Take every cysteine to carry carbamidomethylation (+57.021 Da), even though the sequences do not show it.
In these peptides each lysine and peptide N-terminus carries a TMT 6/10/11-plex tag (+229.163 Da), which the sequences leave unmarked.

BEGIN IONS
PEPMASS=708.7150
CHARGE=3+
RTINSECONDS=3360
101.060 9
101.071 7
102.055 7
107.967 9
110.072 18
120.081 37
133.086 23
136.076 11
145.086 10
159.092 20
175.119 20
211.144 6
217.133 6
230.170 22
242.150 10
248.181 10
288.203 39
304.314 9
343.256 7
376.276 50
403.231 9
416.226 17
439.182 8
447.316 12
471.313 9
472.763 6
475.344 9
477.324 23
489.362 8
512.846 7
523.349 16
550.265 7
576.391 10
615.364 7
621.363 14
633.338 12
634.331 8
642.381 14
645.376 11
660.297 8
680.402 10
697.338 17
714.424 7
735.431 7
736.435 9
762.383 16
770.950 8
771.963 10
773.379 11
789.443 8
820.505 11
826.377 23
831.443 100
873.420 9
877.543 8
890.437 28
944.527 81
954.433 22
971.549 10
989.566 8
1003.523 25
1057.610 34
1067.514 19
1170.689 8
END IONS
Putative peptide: IQSSADLIIQEFM[Oxidation]DLR
Est. probability: 99%
Modifications: oxidation on M13 | Formula: C90[13C]4H155N22[15N]O30S | Bonds covered: 13 of 15 | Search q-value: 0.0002 | Source protein: Dystonin (Dst, A0A8I5ZQD4) | Measured neutral mass: 2123.123 Da | Residues the ladder does not order: A5-D6
Annotation: 831.443 [b6] | 944.527 [b7] | 288.203 [y2] | 120.081 [F immonium] | 1057.610 [b8] | 890.437 [y7-CH4SO] | 1003.523 [y8-CH4SO] | 826.377 [y6] | 954.433 [y7] | 230.170 [intact tag] | 175.119 [y1] | 1067.514 [y8] | 697.338 [y5] | 762.383 [y6-CH4SO] | 633.338 [y5-CH4SO] | 645.376 [b4] | 242.150 [internal-IQ] | 403.231 [y3] | 471.313 [b2] | 1170.689 [b9] | 101.071 [Q immonium] | 343.256 [b1] | 102.055 [E immonium] | 550.265 [y4]

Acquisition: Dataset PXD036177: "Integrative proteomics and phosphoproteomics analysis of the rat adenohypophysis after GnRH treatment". Organism(s): Rattus norvegicus. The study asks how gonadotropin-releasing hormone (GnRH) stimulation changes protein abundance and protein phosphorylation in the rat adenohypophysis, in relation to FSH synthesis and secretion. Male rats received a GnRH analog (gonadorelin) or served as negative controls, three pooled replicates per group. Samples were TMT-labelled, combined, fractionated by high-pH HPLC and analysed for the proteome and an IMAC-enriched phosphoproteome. Sample details: material: adenohypophysis; multiplexed conditions: negative control and GnRH (gonadorelin) treated. Protease used: trypsin. Fragment spectra were generated by HCD and measured on Q Exactive HF.